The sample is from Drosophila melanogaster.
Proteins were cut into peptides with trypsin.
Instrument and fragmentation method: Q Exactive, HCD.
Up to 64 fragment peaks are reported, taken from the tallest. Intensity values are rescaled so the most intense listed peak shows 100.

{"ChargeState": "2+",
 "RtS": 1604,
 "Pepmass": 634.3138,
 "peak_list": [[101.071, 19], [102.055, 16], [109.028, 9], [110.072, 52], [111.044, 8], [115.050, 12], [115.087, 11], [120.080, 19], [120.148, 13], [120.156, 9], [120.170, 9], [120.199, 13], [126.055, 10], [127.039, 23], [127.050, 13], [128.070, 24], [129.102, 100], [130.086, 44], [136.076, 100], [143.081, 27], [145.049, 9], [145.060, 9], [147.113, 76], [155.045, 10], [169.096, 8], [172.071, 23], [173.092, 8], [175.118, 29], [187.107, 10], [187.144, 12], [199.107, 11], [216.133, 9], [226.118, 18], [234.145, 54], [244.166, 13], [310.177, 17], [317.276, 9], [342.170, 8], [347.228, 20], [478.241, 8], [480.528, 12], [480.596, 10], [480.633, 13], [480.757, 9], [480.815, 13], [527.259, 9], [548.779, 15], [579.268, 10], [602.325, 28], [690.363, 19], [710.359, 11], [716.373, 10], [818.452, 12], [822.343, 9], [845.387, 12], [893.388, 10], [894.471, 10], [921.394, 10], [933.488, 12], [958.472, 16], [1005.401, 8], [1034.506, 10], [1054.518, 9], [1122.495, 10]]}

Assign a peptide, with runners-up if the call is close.
GNYDKDEVLSK (firm, 99%)

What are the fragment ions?
y(1)	147.11
y(2)	234.15
y(3)	347.23
y(6)	690.36
y(8)	933.49
y(9)^2	548.78
b(2)	172.07
b(8)	921.39
y(1)-H2O	129.10
y(1)-NH3	130.09
y(2)-H2O	216.13
b(2)-NH3	155.05
immonium E	102.06
immonium Y	136.08

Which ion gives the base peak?
m/z 136.076 is immonium Y: the immonium ion of tyrosine.

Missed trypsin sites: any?
Total missed: 1 (after K5).

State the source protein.
rRNA biogenesis protein RRP5 (Rrp5, Q9VC94), residues 394 to 404.